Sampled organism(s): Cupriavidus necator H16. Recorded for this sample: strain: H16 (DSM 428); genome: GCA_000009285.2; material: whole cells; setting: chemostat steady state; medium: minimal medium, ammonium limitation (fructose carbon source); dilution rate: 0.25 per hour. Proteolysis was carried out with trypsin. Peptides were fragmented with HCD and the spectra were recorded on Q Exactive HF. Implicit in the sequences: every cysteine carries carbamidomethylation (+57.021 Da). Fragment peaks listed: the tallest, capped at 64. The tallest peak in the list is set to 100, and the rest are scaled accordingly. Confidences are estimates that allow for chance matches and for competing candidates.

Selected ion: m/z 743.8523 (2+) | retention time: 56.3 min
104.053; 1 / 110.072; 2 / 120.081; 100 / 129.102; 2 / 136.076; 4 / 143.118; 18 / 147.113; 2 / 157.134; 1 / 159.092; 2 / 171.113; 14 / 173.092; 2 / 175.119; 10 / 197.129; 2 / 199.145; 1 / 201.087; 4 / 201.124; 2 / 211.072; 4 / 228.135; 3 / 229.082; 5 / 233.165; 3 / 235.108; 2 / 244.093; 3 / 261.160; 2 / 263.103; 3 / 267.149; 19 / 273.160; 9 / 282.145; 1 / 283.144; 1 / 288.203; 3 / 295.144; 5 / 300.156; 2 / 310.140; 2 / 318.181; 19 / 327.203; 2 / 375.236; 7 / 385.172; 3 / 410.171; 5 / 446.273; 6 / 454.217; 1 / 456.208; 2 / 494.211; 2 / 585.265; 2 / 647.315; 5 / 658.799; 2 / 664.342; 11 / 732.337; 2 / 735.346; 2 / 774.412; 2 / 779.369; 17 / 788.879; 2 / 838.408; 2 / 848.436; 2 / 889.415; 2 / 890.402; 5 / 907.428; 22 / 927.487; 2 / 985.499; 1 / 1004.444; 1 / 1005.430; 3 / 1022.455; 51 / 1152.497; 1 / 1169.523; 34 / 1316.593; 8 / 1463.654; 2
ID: GLFFDQDW(+31.99)ASLR (probable, 90%)
Modifications: dioxidation on W8 | Mass error: +0.8 ppm | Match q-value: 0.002 | Observed mass: 1485.690 Da | Order not shown by the fragments: G1-L2
Assigned peaks: 175.119 y1, 288.203 y2, 375.236 y3, 446.273 y4, 664.342 y5, 779.369 y6, 907.428 y7, 454.217 y7(2+), 1022.455 y8, 1169.523 y9, 585.265 y9(2+), 1316.593 y10, 658.799 y10(2+), 171.113 b2, 318.181 b3, 647.315 y5-NH3, 889.415 y7-H2O, 890.402 y7-NH3, 1004.444 y8-H2O, 1005.430 y8-NH3, 1152.497 y9-NH3, 143.118 a2, 735.346 precursor-NH3(2+), 201.124 int(SL), 233.165 int(LF-CO), 235.108 int(FD-CO), 244.093 int(DQ), 261.160 int(LF), 263.103 int(FD), 267.149 int(FF-CO), 295.144 int(FF), 410.171 int(FFD), 120.081 Imm-F, 159.092 Imm-W